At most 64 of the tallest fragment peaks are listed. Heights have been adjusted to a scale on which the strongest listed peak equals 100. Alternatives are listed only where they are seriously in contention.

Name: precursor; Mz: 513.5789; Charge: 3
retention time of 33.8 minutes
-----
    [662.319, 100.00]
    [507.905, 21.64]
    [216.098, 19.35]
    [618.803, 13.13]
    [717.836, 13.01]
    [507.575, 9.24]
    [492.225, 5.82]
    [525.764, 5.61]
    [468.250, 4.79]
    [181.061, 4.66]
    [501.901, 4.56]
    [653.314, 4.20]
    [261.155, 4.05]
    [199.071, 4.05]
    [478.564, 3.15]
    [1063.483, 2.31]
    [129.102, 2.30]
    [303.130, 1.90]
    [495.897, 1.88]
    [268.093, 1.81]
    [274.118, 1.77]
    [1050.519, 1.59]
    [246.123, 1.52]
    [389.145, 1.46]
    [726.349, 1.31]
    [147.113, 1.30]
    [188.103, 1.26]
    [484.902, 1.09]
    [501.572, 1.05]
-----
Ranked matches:
* SQSWDLERFENK: almost certain
Mods: none
Theoretical neutral mass: 1537.7161 Da
Error: -0.8 ppm
Stretches of unproven order: L6-E10
Identified fragments: y1 147.113, y2 261.155, y7^2 468.250, y8 1050.519, y8^2 525.764, y9^2 618.803, y10^2 662.319, y11^2 726.349, b2 216.098, b3 303.130, y1-H2O 129.102, y10-H2O^2 653.314, y11-NH3^2 717.836, b2-NH3 199.071, a2 188.103, p-H2O^3 507.575, p-NH3^3 507.905, int SW-CO 246.123, int SW 274.118, int SWD 389.145

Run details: Sample conditions: run type: standard. Method used for fragmentation: HCD. Material: synthetic peptides.